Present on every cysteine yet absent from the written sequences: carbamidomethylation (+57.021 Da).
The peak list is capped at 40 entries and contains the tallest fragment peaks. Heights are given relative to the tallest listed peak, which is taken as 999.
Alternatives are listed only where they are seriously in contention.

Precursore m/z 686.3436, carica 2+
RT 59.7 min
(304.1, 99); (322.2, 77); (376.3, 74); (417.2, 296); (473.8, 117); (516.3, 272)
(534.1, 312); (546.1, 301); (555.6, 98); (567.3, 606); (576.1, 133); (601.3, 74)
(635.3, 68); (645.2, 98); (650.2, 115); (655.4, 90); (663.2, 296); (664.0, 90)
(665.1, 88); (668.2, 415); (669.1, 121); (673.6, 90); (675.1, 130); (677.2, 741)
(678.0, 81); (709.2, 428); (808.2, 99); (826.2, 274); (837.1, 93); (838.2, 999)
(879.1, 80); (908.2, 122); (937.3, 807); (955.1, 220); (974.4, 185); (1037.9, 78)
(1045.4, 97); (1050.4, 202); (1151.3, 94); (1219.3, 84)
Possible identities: {"GYTLVEYETYK(+6)": "near certain"}
PTMs: a heavy SILAC label on K11
Neutral mass: 1370.673 Da
Order not fixed by the main ion series: G1-Y2, E8-Y10
Fragment ions:
(304.1, 99) unknown; (322.2, 77) b3; (376.3, 74) unknown; (417.2, 296) y3 or b4-H2O; (473.8, 117) unknown; (516.3, 272) unknown
(534.1, 312) b5; (546.1, 301) y4; (555.6, 98) unknown; (567.3, 606) y9-H2O^2+; (576.1, 133) y9^2+; (601.3, 74) unknown
(635.3, 68) a6; (645.2, 98) b6-H2O; (650.2, 115) unknown; (655.4, 90) unknown; (663.2, 296) b6; (664.0, 90) b6 iso1
(665.1, 88) unknown; (668.2, 415) unknown; (669.1, 121) unknown; (673.6, 90) unknown; (675.1, 130) unknown; (677.2, 741) prec-H2O^2+
(678.0, 81) unknown; (709.2, 428) y5; (808.2, 99) b7-H2O; (826.2, 274) b7; (837.1, 93) unknown; (838.2, 999) y6
(879.1, 80) unknown; (908.2, 122) unknown; (937.3, 807) y7; (955.1, 220) unknown; (974.4, 185) unknown; (1037.9, 78) unknown
(1045.4, 97) unknown; (1050.4, 202) y8; (1151.3, 94) y9; (1219.3, 84) b10

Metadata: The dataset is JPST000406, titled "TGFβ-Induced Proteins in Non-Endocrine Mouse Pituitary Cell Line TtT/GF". The material is from Mus musculus. Sample conditions: strain: TtT/GF; material: cultured cells; silac mix: vehicle (light) and SB431542 TGFβ receptor I inhibitor (heavy); fraction: fraction 4. The enzyme used for digestion was trypsin. The peptides were measured on LTQ Orbitrap. Fragment masses are of low resolution, good to about 0.5 m/z.